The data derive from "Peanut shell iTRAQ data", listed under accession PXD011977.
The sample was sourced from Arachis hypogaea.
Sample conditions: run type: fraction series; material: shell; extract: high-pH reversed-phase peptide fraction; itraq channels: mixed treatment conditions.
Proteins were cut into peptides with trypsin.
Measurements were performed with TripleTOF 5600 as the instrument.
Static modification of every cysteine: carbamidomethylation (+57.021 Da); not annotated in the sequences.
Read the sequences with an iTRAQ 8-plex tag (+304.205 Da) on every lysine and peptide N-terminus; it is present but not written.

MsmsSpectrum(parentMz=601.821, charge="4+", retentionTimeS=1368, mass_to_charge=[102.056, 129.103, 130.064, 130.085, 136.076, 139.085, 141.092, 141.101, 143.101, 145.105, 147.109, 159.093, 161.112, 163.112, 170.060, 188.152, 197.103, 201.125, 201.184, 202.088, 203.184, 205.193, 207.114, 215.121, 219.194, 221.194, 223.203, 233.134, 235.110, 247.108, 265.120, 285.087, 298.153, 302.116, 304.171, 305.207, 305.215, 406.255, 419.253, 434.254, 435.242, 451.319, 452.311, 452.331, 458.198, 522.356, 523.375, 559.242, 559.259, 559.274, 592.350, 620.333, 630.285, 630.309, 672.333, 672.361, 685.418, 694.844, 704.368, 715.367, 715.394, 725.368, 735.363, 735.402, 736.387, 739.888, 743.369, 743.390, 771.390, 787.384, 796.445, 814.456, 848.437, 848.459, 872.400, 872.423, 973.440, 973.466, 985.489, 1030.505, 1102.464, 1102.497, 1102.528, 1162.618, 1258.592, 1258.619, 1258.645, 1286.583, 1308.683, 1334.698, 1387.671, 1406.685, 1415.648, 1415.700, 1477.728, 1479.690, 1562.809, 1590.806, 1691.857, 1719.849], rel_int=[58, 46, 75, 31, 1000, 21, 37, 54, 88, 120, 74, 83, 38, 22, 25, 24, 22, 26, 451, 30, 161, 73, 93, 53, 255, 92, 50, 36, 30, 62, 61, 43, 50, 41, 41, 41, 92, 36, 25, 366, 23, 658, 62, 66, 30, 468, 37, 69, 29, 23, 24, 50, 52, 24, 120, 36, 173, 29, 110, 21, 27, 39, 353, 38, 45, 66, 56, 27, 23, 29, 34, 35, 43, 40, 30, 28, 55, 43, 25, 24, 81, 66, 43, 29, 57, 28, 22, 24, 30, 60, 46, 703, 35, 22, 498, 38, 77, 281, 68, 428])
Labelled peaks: E immonium at 102.06, Y immonium at 136.08, W immonium at 159.09, internal-YA-CO at 207.11, internal-YA at 235.11, internal-WD at 302.12, intact tag at 305.22, a1 at 406.26, b1 at 434.25, y1 at 451.32, internal-GRED at 458.20, y2 at 522.36, b2 at 620.33, y3 at 685.42, b9-H2O 2+ at 694.84, b3 at 735.36, b11-NH3 2+ at 787.38, y4-H2O at 796.45, y4 at 814.46, b4 at 848.44, b7 at 1162.62, b9 at 1406.69, b10 at 1477.73, a11 at 1562.81, b11 at 1590.81, a12 at 1691.86, b12 at 1719.85
Leading candidate: EWDITGREDAIEYAK (near certain, 99%)
Modifications: only the fixed ones
Chemical formula: C93[13C]14H166N26[15N]2O34
Monoisotopic mass: 2403.2532 Da
Explained intensity: 59%
Backbone bonds with an ion: 11 of 14
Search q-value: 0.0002
Measured neutral mass: 2403.255 Da
Stretches of unproven order: T5-R7, E8-D9